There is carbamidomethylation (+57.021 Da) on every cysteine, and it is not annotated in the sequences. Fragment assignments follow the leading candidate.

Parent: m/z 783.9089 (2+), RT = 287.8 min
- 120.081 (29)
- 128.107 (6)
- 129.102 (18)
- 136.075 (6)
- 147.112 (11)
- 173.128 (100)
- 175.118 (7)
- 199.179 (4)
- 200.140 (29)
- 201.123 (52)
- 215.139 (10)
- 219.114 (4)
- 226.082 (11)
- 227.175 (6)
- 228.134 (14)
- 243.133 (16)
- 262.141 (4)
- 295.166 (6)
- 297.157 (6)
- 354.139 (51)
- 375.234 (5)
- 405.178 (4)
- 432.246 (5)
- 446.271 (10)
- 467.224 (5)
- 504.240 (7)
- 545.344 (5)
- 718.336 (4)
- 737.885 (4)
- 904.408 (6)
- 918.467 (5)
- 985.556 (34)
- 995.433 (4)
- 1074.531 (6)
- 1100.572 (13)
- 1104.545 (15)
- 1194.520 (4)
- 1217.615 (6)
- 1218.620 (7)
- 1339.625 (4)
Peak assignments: 129.102 = y1-H2O, 147.112 = y1, 226.082 = b2, 262.141 = y2, 354.139 = b3, 432.246 = y4, 467.224 = b4, 904.408 = b8-NH3, 985.556 = y9, 1100.572 = y10
Best match: (pyro)-QNQLDPELTLAVDK
Confidence: 90%
Other candidates: none found
Chemical formula: C68H111N17O25; Matched intensity: 29%; Bond coverage: 7 of 13; Source protein: Uncharacterized protein (TRIADDRAFT_61881, B3SC49); Measured neutral mass: 1565.803 Da

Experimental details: Organism of origin: Trichoplax sp. H2. Digestion protease: trypsin. Measured on Q Exactive (HCD).